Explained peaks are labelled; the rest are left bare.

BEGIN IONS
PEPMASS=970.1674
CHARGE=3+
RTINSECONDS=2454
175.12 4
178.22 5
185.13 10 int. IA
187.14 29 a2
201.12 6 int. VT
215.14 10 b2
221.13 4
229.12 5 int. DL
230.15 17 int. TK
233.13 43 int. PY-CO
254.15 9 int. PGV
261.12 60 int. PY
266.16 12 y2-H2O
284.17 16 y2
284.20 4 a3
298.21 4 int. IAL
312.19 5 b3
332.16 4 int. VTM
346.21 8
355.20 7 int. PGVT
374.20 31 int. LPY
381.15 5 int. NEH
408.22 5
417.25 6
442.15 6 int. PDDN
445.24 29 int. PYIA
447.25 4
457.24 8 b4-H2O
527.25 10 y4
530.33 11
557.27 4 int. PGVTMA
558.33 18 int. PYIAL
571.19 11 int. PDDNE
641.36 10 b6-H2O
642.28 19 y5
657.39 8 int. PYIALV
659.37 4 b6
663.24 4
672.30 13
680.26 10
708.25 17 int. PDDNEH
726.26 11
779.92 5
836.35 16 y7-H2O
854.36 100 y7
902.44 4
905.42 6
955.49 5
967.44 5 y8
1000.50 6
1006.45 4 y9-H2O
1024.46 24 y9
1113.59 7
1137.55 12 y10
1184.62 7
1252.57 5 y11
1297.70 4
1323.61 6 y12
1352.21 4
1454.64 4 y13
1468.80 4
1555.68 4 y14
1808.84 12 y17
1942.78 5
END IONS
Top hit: TLPYIALVTKPGVTMADLGIPDDNEHK [0.99]
PTMs: none | Molecular formula: C130H210N32O41S | Monoisotopic mass: 2907.5052 Da | Explained intensity: 81% | Cleavages seen: 15 of 26 | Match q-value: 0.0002

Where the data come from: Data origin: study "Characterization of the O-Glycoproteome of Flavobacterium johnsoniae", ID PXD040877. The sample comes from Flavobacterium johnsoniae UW101. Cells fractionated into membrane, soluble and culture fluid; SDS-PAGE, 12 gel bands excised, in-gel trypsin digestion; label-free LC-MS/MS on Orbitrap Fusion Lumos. Sample details: strain: UW101; material: soluble fraction; extract: SDS-PAGE gel bands, trypsin digest. Proteolysis: trypsin. Run on Orbitrap Fusion Lumos.